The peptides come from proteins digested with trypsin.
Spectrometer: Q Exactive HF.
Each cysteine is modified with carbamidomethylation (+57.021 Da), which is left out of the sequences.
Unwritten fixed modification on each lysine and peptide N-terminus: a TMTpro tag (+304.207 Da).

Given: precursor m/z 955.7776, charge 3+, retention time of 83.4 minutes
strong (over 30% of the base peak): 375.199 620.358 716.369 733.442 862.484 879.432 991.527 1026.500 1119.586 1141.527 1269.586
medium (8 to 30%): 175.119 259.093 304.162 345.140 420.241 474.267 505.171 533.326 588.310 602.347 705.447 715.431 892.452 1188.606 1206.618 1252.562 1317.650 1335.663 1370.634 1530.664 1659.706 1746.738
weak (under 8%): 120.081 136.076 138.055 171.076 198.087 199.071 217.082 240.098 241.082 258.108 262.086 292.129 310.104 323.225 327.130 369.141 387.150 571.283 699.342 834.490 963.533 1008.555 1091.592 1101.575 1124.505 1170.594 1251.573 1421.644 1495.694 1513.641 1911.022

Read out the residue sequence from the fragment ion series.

Precursor m/z = 955.7776, charge = 3+, neutral mass = 2864.311 Da.

Take water plus a proton (19.018) as the start and read the y series from the C-terminus:
y1 175.119: +156.101 = R
y2 304.162: +129.043 = E
y3 375.199: +71.037 = A
y4 474.267: +99.068 = V
y5 588.310: +114.043 = N
y6 716.369: +128.059 = Q
y7 879.432: +163.063 = Y
y8 1026.500: +147.068 = F
y9 1141.527: +115.027 = D
y10 1269.586: +128.059 = Q
y11 1370.634: +101.048 = T
y12 1530.664: +160.030 = C(+57.02)
y13 1659.706: +129.042 = E
y14 1746.738: +87.032 = S
End of the y ladder to MH+: 1118.58 = a gap of unknown composition

Here is the b series, read from the N-terminus and starting from a proton (1.007):
b1 420.241: +419.234 = D with the terminal +304.21
b2 533.326: +113.085 = L/I
b3 620.358: +87.032 = S
b4 733.442: +113.084 = L/I
b5 862.484: +129.042 = E
b6 991.527: +129.043 = E
b7 1119.586: +128.059 = Q
b8 1206.618: +87.032 = S
b9 1335.663: +129.045 = E
b10 1495.694: +160.031 = C(+57.02)

It matches DLSIEEQSECTQDFYQNVAER, which is 2864.310 Da by calculation. The ladders do not distinguish L from I.

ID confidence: 0.99
Labelled peaks: b5 862.484, b4 733.442, b6 991.527, b3 620.358, y9 1141.527, y7 879.432, y8 1026.500, b7 1119.586, y3 375.199, y6 716.369, y10 1269.586, y5 588.310, y11 1370.634, y1 175.119, y12 1530.664, b4-H2O 715.431, b8 1206.618, b9 1335.663, b3-H2O 602.347, b8-H2O 1188.606, b2 533.326, b1 420.241, b9-H2O 1317.650, y10-NH3 1252.562, a4 705.447, y4 474.267, y2 304.162, y14 1746.738, int. QSEC 505.171, int. EE 259.093, y13 1659.706, int. EQS 345.140, int. EQ-H2O 240.098, int. EQS-H2O 327.130, int. EE-H2O 241.082, imm(Y) 136.076, y6-NH3 699.342, a5 834.490, a6 963.533, a7 1091.592, int. EQ 258.108, b10 1495.694, int. EEQ-H2O 369.141, y12-NH3 1513.641, int. SE-H2O 199.071, int. EEQ 387.150, imm(F) 120.081, y9-NH3 1124.505, b7-H2O 1101.575, int. SE 217.082, y10-H2O 1251.573, int. CT 262.086, y5-NH3 571.283, int. YQ 292.129